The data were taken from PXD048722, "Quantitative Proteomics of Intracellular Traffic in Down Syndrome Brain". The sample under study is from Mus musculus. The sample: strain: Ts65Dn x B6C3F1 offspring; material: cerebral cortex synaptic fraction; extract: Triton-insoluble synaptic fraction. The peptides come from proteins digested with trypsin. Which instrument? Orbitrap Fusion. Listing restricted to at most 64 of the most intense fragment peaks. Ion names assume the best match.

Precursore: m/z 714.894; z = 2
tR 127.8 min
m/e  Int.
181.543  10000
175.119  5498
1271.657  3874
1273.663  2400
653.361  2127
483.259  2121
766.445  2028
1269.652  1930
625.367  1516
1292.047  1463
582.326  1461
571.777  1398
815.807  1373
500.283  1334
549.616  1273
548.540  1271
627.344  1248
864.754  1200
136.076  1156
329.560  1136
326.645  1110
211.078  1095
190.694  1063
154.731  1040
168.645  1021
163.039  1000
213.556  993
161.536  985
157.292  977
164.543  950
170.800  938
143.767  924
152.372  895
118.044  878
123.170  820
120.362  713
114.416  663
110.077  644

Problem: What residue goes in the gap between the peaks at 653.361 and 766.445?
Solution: The two peaks differ by 113.084; this matches leucine or isoleucine (L/I), residue mass 113.084.

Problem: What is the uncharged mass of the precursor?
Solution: Neutral mass = 2 × (m/z − 1.00728) = 1427.773 Da.

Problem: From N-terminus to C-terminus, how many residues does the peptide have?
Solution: Its length is 9 residues.

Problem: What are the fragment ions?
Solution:
175.119	y1 +R
500.283	y4 +PLD
582.326	b2 +[TMTpro]-YN
653.361	b3 +A
766.445	b4 +L
483.259	y4-17
625.367	a3
136.076	immonium Y

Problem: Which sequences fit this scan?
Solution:
* [TMTpro]-YNALYPLDR 0.99

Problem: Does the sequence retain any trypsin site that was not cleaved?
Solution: No.

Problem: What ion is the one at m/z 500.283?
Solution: You are looking at y4 at m/z 500.283, which corresponds to the last 4 residues (PLDR), charge 1+.